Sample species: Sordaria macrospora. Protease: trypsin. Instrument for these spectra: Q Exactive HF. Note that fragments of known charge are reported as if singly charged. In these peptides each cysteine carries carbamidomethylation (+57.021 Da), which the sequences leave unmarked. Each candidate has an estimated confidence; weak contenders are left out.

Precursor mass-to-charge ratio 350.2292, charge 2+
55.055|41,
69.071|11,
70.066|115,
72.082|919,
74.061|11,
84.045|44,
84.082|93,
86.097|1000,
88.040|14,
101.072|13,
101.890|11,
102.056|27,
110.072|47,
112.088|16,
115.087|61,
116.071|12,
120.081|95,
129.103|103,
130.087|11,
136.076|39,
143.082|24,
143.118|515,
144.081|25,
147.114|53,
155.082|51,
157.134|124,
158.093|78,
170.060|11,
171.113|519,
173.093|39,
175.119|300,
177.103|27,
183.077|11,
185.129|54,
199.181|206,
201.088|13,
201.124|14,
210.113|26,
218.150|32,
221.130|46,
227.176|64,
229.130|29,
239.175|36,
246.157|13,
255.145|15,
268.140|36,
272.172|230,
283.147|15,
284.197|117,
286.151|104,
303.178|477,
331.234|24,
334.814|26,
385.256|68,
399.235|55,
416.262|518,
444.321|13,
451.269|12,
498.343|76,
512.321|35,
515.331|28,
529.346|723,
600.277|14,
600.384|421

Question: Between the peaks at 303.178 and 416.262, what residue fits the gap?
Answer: Peak-to-peak difference 113.084; matches leucine or isoleucine (L/I), residue mass 113.084.

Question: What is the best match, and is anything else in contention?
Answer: VALIGAR, firm, 99%

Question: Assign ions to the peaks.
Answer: 86.097: imm. L/I, 72.082: imm. V, 529.346: y5, 171.113: b2, 416.262: y4, 143.118: a2, 303.178: y3, 600.384: y6, 175.119: y1, 199.181: internal LI-28, 157.134: internal AL-28, 284.197: b3, 286.151: y3-17, 158.093: y1-17, 227.176: internal LI, 399.235: y4-17, 185.129: internal AL, 512.321: y5-17, 229.130: y2-17, 112.088: imm. R-17, 246.157: y2

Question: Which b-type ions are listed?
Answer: b2 and b3.